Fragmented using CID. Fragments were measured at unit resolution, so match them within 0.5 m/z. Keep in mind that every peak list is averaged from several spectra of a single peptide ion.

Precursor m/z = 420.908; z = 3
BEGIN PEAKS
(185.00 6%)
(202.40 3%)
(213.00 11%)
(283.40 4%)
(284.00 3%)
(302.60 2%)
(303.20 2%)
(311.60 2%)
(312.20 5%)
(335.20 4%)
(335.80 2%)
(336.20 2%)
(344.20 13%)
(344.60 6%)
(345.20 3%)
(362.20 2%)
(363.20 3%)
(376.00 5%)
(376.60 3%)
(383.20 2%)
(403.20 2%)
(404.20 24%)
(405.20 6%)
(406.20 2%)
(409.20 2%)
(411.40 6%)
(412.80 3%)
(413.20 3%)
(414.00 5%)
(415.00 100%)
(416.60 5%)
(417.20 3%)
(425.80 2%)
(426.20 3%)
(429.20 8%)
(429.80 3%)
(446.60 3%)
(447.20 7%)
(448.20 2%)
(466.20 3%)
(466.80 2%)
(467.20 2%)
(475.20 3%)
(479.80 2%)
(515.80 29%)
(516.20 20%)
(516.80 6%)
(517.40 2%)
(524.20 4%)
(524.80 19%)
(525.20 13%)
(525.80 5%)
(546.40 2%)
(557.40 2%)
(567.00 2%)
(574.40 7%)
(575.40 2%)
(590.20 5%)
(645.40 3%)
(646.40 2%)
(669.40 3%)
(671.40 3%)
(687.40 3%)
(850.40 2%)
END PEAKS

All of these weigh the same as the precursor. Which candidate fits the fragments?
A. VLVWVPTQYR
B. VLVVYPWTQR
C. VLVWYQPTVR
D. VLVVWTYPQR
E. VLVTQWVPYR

It is B, VLVVYPWTQR.

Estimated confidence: 99%
Assignments:
mz,ion
213.00,b(2)
303.20,y(2)
312.20,b(3)
344.20,y(5)(2+)
404.20,y(3)
405.20,y(3) isotope
411.40,b(4)
415.00,precursor-18(3+)
515.80,y(8)-18(2+)
524.80,y(8)(2+)
574.40,b(5)
575.40,b(5) isotope
590.20,y(4)
671.40,b(6)
687.40,y(5)
850.40,y(6)